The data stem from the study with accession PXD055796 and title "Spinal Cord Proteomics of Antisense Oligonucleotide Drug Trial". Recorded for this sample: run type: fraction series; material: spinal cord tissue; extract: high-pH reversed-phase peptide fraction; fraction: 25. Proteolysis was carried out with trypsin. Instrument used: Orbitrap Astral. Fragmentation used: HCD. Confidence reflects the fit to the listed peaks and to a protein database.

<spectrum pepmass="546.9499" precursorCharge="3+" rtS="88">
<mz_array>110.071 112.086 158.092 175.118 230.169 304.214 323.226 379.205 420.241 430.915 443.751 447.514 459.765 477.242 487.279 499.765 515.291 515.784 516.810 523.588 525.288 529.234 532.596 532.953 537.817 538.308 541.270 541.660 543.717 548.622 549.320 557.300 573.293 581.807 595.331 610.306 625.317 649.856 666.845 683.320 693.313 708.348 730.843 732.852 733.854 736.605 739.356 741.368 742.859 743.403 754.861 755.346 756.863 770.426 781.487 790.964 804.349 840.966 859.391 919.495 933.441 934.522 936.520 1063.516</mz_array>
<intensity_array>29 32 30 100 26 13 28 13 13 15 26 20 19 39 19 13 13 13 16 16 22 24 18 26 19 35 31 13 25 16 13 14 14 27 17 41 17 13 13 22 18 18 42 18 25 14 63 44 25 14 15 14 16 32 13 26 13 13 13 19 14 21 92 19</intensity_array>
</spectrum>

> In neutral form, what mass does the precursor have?
Applying (m/z − 1.00728) × 3 yields 1637.828 Da.

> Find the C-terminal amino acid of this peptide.
Residue: arginine (R).

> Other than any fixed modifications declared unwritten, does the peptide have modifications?
Yes (a TMTpro tag on the N-terminus).

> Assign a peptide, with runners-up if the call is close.
(tmtpro)-DRLEQSESTNR [0.98]

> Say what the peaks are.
{"immonium R-17": 112.086, "y(1)-17": 158.092, "y(1)": 175.118, "b(1)": 420.241, "y(4)": 477.242, "precursor-17^3+": 541.270, "b(7)-17^2+": 573.293, "b(7)^2+": 581.807, "y(10)^2+": 610.306, "b(8)^2+": 625.317, "b(9)-18^2+": 666.845, "y(6)": 693.313, "b(10)^2+": 732.852, "y(7)-17": 804.349, "y(9)": 1063.516}

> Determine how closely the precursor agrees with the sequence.
Compared with the calculated m/z (546.9504), the error amounts to -0.9 ppm.

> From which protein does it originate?
Outer dense fiber protein 2 (ODF2, Q5BJF6), residues 781 to 791.

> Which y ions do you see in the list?
y1, y4, y6, y9 and y10.

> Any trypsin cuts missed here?
The chain stayed uncut after R2, which makes 1.